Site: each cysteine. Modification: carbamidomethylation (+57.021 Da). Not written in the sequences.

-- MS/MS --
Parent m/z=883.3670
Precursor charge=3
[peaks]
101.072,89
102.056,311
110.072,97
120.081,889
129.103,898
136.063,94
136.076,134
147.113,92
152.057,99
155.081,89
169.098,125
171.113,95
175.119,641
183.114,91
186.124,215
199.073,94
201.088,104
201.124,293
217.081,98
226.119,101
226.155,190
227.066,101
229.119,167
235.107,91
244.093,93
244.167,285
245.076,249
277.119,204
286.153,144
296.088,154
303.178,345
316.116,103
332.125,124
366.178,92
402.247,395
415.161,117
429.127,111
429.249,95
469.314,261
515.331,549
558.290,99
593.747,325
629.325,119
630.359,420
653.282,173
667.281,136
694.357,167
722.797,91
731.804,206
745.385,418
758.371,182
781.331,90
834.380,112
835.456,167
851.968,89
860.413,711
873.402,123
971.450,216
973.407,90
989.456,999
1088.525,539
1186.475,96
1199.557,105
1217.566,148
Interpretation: GKKDEAEDES[+79.9663]DFEVEDDDIVQR
Chance of being right: 99%
Modifications: phosphorylation on S10; Molecular formula: C105H163N28O50P; Monoisotopic mass: 2647.0810 Da; Precursor mass error: -0.7 ppm; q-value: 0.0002; Residues the ladder does not order: G1-K2, K3-D4, E9-F12
What each peak is: 989.46 y8, 120.08 immonium F, 860.41 y7, 175.12 y1, 515.33 y4, 1088.53 y9, 630.36 y5, 745.39 y6, 402.25 y3, 303.18 y2, 593.75 b11-H3PO4++, 102.06 immonium E, 201.12 internal EV-CO, 245.08 internal DE, 971.45 y8-H2O, 186.12 b2, 731.80 b13-H3PO4++, 277.12 internal FE, 758.37 b7, 229.12 internal EV, 1217.57 y10, 286.15 y2-NH3, 667.28 b12-H3PO4++, 169.10 b2-NH3, 873.40 b8, 629.33 b6, 1199.56 y10-H2O, 201.09 internal EA, 316.12 internal DEA, 227.07 internal DE-H2O, 558.29 b5, 217.08 internal DE-CO, 429.25 b4, 781.33 b14-H3PO4++, 101.07 immonium Q

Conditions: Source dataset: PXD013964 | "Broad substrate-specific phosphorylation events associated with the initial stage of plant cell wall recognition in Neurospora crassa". Origin (species): Neurospora crassa. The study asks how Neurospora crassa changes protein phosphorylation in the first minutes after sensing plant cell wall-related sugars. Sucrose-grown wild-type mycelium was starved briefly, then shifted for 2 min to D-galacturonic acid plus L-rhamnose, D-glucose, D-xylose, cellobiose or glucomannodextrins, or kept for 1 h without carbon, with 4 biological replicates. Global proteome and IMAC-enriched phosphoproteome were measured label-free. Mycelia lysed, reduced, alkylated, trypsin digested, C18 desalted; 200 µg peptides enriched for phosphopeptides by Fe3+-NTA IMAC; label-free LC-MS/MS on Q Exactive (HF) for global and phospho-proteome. Protease: trypsin.